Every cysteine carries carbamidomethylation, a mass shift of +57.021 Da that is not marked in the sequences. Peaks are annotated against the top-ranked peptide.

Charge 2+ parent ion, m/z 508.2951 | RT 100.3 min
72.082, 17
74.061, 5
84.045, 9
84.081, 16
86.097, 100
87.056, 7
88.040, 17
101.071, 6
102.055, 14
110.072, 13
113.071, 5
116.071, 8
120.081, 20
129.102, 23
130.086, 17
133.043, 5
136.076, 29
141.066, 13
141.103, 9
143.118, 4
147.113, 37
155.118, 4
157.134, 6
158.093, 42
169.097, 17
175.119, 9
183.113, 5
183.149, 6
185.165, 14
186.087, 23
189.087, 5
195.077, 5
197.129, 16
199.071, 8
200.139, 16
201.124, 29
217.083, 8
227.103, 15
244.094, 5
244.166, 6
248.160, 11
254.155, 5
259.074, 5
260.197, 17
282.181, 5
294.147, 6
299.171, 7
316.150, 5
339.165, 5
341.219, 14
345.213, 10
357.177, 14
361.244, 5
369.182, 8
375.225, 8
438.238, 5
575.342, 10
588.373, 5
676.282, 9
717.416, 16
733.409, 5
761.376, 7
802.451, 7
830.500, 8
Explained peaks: {"y1 +K": 147.11, "y2 +T": 248.16, "y3 +L": 361.24, "y5 +NL": 588.37, "y6 +E": 717.42, "y7 +I": 830.50, "b2 +NA": 186.09, "b3 +I": 299.17, "y1-H2O": 129.10, "y1-NH3": 130.09, "a1": 87.06, "a2": 158.09, "internal IEN-H2O": 339.17, "internal NLL": 341.22, "internal IEN": 357.18, "imm. T": 74.06, "imm. E-H2O": 84.05, "imm. K-NH3": 84.08, "imm. L/I": 86.10, "imm. E": 102.06}
Candidate sequences:
* NAIENLLTK, 99%
Modified residues: none
Elemental formula: C44H78N12O15
Theoretical neutral mass: 1014.5710 Da
Mass error: +4.6 ppm
Share of listed intensity explained: 47%
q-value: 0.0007
Source protein: Structural maintenance of chromosomes protein 3 (smc-3, B2FDA8)
Taxon: Caenorhabditis elegans

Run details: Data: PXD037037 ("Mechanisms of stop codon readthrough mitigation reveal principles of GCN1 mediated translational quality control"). Species listed for the study: Caenorhabditis elegans and Homo sapiens. The digestion used trypsin. Measured on Q Exactive HF (HCD).